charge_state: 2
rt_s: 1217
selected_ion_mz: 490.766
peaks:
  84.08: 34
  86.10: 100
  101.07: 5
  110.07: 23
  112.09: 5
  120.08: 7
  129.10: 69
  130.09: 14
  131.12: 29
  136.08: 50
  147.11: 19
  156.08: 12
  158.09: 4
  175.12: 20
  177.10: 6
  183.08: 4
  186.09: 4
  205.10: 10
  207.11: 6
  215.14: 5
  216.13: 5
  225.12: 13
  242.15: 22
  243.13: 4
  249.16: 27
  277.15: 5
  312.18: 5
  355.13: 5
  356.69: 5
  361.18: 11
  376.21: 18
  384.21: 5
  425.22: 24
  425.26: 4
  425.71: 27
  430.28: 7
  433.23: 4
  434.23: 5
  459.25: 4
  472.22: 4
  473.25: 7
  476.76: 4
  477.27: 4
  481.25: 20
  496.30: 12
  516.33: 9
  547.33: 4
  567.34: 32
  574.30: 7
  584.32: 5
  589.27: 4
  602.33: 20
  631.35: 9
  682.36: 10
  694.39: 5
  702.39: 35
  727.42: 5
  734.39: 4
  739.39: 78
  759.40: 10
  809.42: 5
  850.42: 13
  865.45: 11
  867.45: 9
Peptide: IQGDAALRH
Estimated confidence: confident, 99%
Molecular formula: C41H69N15O13 | Calculated monoisotopic mass: 979.5199 Da | Matched intensity: 43% | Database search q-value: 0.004 | Specificity: one end was not made by the enzyme | Residues whose order the peaks leave open: none
Annotation:
86.10  imm(L/I)
101.07  imm(Q)
110.07  imm(H)
112.09  imm(R-17)
156.08  y1
158.09  int. QG-28
186.09  int. QG
225.12  b2-17
242.15  b2
312.18  y2
425.22  y8-18^2+
425.26  y3
425.71  y8-17^2+
434.23  y8^2+
496.30  y4
567.34  y5
682.36  y6
739.39  y7
850.42  y8-17
867.45  y8

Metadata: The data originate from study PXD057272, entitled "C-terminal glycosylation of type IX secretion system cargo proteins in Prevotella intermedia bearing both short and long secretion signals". Derived from Prevotella intermedia ATCC 25611 = DSM 20706. The study characterises C-terminal glycosylation and signal cleavage of type IX secretion system cargo proteins in Prevotella intermedia, which carry short or long C-terminal signal domains. Membrane and outer membrane vesicle fractions were partially deglycosylated, separated by SDS-PAGE into gel segments and analysed by LC-MS/MS; culture fluid proteins below 10 kDa were analysed to locate cleavage sites. The sample: strain: ATCC 25611; medium: brain-heart infusion and tryptic soy broth with hemin, vitamin K and cysteine; time: 24 h growth. Digestion protease: trypsin. Spectra from Orbitrap Fusion Lumos.